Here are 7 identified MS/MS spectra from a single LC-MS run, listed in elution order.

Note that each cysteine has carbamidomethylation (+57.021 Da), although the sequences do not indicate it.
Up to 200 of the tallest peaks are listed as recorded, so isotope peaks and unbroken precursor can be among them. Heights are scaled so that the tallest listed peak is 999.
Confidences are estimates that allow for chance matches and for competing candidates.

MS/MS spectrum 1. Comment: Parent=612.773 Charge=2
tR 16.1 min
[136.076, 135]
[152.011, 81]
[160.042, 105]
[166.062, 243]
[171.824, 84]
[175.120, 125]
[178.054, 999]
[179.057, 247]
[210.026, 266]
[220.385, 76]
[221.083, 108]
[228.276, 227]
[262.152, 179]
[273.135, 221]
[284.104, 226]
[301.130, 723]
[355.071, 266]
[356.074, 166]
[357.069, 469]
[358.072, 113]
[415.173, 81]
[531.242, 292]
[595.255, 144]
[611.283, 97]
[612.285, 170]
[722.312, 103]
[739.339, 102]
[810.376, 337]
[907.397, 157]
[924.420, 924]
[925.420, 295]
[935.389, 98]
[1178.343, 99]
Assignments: 924.42 -> y8+, 301.13 -> b2+, 810.38 -> y7+, 925.42 -> y8+ M+1, 531.24 -> y9++, 273.14 -> a2+, 262.15 -> y2+, 907.40 -> y8-NH3+, 136.08 -> Y immonium, 175.12 -> y1+, 722.31 -> y6-NH3+, 739.34 -> y6+, 415.17 -> b3+
Suggested sequence: YHNAQGYESR 99%
Share of listed intensity explained: 46%; Residues the ladder does not order: Q5-E8

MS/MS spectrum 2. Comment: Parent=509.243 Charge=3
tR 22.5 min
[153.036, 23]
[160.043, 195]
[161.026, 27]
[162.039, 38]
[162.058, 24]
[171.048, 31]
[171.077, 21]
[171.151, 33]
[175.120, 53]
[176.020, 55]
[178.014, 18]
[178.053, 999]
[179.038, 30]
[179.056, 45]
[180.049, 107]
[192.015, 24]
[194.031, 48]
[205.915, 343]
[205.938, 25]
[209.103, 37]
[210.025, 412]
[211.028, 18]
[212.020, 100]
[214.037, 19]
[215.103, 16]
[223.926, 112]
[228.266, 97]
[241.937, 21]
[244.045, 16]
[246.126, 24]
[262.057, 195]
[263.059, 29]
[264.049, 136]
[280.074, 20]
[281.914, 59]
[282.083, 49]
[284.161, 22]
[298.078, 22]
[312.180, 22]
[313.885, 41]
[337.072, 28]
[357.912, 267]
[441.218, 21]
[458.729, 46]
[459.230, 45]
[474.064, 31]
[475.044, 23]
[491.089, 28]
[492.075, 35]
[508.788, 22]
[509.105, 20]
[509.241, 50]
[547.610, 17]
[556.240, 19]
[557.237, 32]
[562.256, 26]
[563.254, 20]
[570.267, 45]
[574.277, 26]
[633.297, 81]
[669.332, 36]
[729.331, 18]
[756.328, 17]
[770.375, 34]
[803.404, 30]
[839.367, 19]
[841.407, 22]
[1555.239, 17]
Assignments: 175.12 -> y1+, 509.24 -> prec+++, 570.27 -> y4+, 209.10 -> b2+, 669.33 -> y5+, 770.38 -> y6+, 557.24 -> b6+, 312.18 -> y2+, 841.41 -> y7+, 441.22 -> y3+, 839.37 -> b9-H2O+, 756.33 -> b8+
Suggested sequence: HAFSGGQATVEEHR 90%
Share of listed intensity explained: 8%; Residues the ladder does not order: H1-A2, F3-G6

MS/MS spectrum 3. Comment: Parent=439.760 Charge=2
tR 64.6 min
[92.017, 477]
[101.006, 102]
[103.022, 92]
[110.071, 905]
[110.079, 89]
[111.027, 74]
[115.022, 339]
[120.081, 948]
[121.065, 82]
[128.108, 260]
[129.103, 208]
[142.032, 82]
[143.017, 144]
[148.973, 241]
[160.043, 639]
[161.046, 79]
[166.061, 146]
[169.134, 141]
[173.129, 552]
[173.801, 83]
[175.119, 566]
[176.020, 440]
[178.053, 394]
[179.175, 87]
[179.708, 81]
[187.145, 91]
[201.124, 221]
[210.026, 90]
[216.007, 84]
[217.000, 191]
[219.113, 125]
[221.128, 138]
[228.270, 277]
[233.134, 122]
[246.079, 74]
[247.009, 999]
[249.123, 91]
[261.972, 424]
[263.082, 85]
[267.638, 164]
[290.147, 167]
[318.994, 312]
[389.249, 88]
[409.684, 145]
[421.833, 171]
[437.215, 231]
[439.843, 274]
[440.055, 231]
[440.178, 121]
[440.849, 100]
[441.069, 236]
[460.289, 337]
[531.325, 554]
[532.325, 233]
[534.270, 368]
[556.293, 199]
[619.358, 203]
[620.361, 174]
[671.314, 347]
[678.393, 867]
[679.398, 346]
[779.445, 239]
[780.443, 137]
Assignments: 120.08 -> F immonium, 678.39 -> y6+, 175.12 -> y1+, 531.33 -> y5+, 173.13 -> a2+, 679.40 -> y6+ M+1, 460.29 -> y4+, 779.45 -> y7+, 532.33 -> y5+ M+1, 201.12 -> b2+, 290.15 -> FAA internal, 780.44 -> y7+ M+1, 389.25 -> y3+
Suggested sequence: VTFAALTR 99%
Share of listed intensity explained: 32%; Residues the ladder does not order: L6-T7

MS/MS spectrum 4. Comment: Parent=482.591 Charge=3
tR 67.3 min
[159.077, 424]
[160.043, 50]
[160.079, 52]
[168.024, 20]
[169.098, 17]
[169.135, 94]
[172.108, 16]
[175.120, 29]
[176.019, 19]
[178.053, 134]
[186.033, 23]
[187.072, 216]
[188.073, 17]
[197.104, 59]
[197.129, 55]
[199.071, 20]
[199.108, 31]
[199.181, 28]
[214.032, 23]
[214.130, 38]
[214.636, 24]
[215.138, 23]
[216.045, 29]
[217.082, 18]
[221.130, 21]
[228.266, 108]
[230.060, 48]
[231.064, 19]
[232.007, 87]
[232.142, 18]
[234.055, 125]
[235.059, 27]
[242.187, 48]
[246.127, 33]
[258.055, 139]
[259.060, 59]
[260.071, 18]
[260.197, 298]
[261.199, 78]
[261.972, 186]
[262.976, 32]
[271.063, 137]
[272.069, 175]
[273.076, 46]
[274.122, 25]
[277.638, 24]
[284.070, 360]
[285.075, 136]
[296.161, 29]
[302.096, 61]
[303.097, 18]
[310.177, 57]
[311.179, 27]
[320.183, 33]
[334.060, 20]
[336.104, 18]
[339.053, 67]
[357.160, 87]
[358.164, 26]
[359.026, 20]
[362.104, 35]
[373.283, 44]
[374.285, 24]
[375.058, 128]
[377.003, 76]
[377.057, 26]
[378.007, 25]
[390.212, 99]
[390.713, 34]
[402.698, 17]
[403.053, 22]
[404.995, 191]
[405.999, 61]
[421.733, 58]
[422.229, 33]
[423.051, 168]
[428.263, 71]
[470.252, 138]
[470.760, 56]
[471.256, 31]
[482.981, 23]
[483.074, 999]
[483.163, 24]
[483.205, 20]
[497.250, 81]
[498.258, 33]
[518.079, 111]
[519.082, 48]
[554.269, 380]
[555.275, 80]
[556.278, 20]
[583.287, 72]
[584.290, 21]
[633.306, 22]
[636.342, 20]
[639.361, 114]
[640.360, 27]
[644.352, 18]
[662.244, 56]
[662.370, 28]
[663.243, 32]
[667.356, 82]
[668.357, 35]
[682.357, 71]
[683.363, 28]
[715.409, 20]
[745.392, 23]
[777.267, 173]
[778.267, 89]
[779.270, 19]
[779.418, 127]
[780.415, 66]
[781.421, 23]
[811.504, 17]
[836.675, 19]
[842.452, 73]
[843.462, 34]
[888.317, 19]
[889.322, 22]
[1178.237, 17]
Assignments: 554.27 -> b6+, 779.42 -> y6+, 639.36 -> a7+, 390.21 -> y6++, 667.36 -> b7+, 497.25 -> b5+, 555.28 -> b6+ M+1, 583.29 -> y4+, 682.36 -> y5+, 780.42 -> y6+ M+1, 197.10 -> b2-NH3+, 310.18 -> y2+, 214.13 -> b2+, 668.36 -> b7+ M+1, 390.71 -> y6++ M+1, 498.26 -> b5+ M+1, 683.36 -> y5+ M+1, 640.36 -> a7+ M+1, 311.18 -> y2+ M+1, 277.64 -> b6++, 781.42 -> y6+ M+2, 584.29 -> y4+ M+1, 556.28 -> b6+ M+2
Suggested sequence: GRPADGLPVCLYK 99%
Share of listed intensity explained: 18%; Residues the ladder does not order: G1-R2, P3-D5, C10-L11, Y12-K13

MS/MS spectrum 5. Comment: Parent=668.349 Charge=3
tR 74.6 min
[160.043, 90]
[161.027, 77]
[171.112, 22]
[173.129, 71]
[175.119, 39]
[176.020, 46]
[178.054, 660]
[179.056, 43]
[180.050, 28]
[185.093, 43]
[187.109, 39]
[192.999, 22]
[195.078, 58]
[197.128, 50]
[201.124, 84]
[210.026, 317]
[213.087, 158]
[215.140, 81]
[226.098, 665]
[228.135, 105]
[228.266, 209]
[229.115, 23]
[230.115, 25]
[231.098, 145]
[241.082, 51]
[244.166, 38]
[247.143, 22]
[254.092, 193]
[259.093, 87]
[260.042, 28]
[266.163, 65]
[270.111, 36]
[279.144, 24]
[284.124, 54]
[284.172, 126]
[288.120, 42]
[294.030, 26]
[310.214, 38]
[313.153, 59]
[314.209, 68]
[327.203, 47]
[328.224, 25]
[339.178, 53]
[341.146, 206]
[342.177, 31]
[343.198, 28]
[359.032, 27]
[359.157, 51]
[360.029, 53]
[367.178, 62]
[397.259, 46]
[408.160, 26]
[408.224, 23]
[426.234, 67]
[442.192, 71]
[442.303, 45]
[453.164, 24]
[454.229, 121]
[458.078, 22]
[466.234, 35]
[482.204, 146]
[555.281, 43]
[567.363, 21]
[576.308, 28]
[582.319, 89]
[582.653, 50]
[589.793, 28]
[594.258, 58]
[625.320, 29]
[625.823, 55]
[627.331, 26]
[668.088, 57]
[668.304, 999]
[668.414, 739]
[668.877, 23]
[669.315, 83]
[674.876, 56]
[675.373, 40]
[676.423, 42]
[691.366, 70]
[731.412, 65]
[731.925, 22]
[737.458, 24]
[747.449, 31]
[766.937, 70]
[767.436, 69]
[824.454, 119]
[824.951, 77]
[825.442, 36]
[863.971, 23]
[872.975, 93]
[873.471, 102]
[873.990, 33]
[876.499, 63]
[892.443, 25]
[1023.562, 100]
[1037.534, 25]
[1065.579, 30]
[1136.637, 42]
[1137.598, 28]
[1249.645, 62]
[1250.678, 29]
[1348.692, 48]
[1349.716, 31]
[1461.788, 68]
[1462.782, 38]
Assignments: 231.10 -> a2+, 284.17 -> y2+, 824.45 -> y14++, 873.47 -> y15++ M+1, 872.98 -> y15++, 582.32 -> y15+++, 259.09 -> b2+, 824.95 -> y14++ M+1, 766.94 -> y13++, 767.44 -> y13++ M+1, 266.16 -> y2-H2O+, 731.41 -> y12++, 674.88 -> y11++, 241.08 -> b2-H2O+, 582.65 -> y15+++ M+1, 397.26 -> y3+, 675.37 -> y11++ M+1, 453.16 -> b4-H2O+, 863.97 -> y15-H2O++, 567.36 -> y5+
Suggested sequence: EEPDAIYRYEAVAVIHK 90%
Share of listed intensity explained: 15%; Residues the ladder does not order: Y7-V12, A13-V14, H16-K17
Looks chimeric with: SLIFEAPHPVVK [z=2] - 201.12 -> b2+, 314.21 -> b3+, 442.30 -> y4+, 747.45 -> y7+, 876.50 -> y8+, 1023.56 -> y9+

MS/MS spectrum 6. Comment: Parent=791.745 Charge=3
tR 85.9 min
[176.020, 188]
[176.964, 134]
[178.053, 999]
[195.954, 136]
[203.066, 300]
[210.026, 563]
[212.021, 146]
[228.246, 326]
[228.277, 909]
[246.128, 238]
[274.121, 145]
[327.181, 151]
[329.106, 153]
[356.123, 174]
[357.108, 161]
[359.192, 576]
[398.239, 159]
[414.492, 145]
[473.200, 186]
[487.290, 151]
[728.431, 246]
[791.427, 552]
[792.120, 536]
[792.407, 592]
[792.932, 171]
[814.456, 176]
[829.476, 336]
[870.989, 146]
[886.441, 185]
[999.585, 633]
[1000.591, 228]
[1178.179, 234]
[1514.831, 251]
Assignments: 999.59 -> y10+, 359.19 -> y3+, 829.48 -> y8+, 203.07 -> b2+, 1514.83 -> y15+, 728.43 -> y7+, 246.13 -> CL-CO internal, 1000.59 -> y10+ M+1, 473.20 -> b5+, 814.46 -> y16++, 356.12 -> b4-H2O+, 357.11 -> b4-NH3+, 398.24 -> NIGL internal, 487.29 -> y4+, 870.99 -> y17++, 274.12 -> CL internal
Suggested sequence: SDGNVCLLSNSNIGLTGALKPDK 90%
Share of listed intensity explained: 40%; Residues the ladder does not order: S1-D2, G3-V5, S9-I13, G14-L15, G17-L19, P21-K23

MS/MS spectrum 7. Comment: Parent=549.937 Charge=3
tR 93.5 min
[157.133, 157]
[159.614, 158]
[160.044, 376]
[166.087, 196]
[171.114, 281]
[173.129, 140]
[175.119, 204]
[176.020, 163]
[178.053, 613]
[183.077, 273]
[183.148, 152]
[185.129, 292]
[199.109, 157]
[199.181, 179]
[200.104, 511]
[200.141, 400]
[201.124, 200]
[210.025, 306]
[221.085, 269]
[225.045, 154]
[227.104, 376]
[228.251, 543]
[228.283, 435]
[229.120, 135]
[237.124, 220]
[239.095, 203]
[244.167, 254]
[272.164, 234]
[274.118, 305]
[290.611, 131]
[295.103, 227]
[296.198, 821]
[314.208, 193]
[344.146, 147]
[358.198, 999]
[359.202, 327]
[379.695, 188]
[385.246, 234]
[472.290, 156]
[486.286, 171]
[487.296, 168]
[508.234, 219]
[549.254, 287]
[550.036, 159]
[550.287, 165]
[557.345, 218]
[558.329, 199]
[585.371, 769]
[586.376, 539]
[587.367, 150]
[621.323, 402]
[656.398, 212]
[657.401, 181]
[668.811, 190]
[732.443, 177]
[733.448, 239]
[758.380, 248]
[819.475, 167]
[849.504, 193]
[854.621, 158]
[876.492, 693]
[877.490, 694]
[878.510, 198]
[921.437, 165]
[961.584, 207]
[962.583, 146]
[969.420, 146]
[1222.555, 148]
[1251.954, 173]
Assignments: 200.10 -> b2+, 621.32 -> y5+, 183.08 -> b2-NH3+, 758.38 -> y6+, 508.23 -> y4+, 175.12 -> y1+, 379.70 -> y6++, 921.44 -> y7+, 1222.56 -> y10+
Suggested sequence: AQIIDDAYHLMMAR 90%
Share of listed intensity explained: 12%; Residues the ladder does not order: A1-Q2, D5-A7, M11-A13

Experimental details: This one is from Temnothorax nylanderi. The protease here was trypsin. The instrument was Q Exactive HF, and the fragmentation method was HCD.